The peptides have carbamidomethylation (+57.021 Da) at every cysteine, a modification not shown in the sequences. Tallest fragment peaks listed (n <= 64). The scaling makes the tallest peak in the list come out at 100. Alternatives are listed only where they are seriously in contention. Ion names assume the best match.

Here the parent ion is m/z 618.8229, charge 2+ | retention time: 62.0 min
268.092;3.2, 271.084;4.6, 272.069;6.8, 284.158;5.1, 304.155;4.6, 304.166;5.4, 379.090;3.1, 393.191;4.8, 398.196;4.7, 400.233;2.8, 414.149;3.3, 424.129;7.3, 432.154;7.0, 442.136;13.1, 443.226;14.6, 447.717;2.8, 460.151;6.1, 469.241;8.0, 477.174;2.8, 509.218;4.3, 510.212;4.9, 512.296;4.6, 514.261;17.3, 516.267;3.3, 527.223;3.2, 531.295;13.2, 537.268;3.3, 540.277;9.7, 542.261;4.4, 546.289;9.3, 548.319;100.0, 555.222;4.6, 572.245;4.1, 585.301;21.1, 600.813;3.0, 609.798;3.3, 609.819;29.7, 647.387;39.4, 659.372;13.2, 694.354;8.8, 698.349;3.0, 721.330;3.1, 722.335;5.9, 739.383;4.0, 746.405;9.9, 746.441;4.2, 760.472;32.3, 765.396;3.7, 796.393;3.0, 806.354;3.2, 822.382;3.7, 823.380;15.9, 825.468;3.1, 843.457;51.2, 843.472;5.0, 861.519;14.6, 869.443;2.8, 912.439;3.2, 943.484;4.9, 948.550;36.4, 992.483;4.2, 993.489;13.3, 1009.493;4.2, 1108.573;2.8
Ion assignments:
* 548.32 = y(4)
* 647.39 = y(5)
* 760.47 = y(6)
* 861.52 = y(7)
* 948.55 = y(8)
* 1108.57 = y(9)
* 477.17 = b(4)
* 531.30 = y(4)-NH3
* 271.08 = b(2)-H2O
* 272.07 = b(2)-NH3
* 460.15 = b(4)-NH3
* 572.25 = b(5)-H2O
* 609.82 = p-H2O++
Likeliest peptide: QCSTLVPLYR [very high, 99%]
PTMs: only the fixed ones | Precursor error: -1.6 ppm | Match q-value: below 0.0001 | Measured neutral mass: 1235.631 Da | Order not shown by the fragments: P7-R10
Probably co-isolated: ELGLTNVDSMR (2+), giving y(3) 393.19, y(6) 721.33, y(7) 822.38, y(9) 992.48

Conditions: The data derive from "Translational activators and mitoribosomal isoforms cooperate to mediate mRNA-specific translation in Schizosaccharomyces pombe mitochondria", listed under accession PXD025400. Sample: Schizosaccharomyces pombe 927. Sample details: material: mitochondria; extract: anti-cMyc immunoprecipitate. Proteins were proteolysed with trypsin. Instrument for these spectra: timsTOF Pro.